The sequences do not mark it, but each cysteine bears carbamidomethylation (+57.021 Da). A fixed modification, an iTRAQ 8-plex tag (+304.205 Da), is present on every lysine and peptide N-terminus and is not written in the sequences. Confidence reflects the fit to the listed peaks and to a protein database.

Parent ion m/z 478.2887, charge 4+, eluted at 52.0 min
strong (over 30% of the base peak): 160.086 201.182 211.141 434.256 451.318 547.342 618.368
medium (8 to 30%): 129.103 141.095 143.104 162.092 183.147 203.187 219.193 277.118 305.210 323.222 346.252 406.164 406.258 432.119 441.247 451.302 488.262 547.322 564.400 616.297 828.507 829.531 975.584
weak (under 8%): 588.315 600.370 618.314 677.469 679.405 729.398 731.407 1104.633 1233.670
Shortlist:
  ELAPLFEELIK (99%)
Chemical formula: C76[13C]14H148N18[15N]2O24
Monoisotopic mass: 1909.1386 Da
Matched intensity: 49%
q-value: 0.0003
Protein match: Ragulator complex protein LAMTOR3 (Lamtor3, O88653)
Position in protein: 109-119
Peak identities: int. FE (277.118) | int. FEE (406.164) | a1 (406.258) | b1 (434.256) | y1 (451.318) | b2 (547.342) | y2 (564.400) | b3-18 (600.370) | int. PLFEE (616.297) | b3 (618.368) | b5 (828.507) | b6 (975.584) | b7 (1104.633) | b8 (1233.670)

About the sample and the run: The sample material stems from Mus musculus. Sample details: material: cultured fibroblast cells; time: 24 h treatment; medium: DMEM with 10% fetal bovine serum; mixed in run: normal NIH-3T3 and Ras-transformed NIH-3T3 cells treated with vehicle (DMSO), geldanamycin, PU-H71 or pochoxime A. Peptides were generated by digestion with trypsin. The measurements were made on TripleTOF 5600.